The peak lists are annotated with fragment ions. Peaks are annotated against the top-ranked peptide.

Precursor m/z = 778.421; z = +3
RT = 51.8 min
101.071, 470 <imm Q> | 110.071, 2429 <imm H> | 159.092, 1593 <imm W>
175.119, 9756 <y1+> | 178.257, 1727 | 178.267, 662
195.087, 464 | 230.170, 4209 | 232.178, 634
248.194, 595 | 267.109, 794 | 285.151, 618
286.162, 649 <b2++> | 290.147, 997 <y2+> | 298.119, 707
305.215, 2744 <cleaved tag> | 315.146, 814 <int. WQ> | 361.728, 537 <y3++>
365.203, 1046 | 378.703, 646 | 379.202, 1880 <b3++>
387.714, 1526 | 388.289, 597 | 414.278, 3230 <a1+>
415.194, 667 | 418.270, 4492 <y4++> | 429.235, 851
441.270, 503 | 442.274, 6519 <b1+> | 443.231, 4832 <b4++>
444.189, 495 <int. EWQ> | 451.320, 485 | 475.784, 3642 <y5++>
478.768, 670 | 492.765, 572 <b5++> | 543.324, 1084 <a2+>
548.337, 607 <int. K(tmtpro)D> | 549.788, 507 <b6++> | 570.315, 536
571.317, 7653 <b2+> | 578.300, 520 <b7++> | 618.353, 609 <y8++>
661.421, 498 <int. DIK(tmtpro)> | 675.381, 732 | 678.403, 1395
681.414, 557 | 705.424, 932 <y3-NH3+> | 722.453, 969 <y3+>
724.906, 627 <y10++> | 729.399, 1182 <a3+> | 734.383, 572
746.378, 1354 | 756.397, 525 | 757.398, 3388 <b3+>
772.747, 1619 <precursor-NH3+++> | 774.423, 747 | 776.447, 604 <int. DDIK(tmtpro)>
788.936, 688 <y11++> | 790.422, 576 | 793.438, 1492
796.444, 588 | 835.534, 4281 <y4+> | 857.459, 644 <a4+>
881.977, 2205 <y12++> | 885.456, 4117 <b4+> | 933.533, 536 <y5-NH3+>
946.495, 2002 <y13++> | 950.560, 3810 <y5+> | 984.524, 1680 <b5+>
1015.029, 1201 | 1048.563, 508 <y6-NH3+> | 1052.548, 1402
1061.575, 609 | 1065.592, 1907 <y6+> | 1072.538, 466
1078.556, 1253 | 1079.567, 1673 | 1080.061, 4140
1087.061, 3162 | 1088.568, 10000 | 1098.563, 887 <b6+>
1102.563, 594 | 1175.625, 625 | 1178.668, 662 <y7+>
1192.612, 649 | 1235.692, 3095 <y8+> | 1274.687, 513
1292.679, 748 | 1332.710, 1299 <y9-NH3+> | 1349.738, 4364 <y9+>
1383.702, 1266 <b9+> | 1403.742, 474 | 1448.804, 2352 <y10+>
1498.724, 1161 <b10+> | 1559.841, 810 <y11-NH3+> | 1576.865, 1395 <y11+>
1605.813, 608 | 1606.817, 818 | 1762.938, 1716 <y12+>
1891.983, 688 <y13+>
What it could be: {"(tmtpro)-HEWQVNGLDDIK(tmtpro)DR": 0.99}
Mods: a TMTpro tag on the N-terminus and a TMTpro tag on K12
Chemical formula: C90[13C]14H163N25[15N]4O31
Calculated monoisotopic mass: 2332.2421 Da
Matched intensity: 66%
Bond coverage: 13 of 13
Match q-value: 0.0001
Taxon: Mus musculus
Measured neutral mass: 2332.241 Da
Order not shown by the fragments: none

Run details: The sample derives from Mus musculus. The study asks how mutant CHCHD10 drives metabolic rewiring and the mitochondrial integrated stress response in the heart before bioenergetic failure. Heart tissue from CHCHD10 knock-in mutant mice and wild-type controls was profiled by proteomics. Sample details: material: heart. Digestion enzyme: trypsin. The spectra come from Orbitrap Fusion Lumos, and fragmentation was by HCD.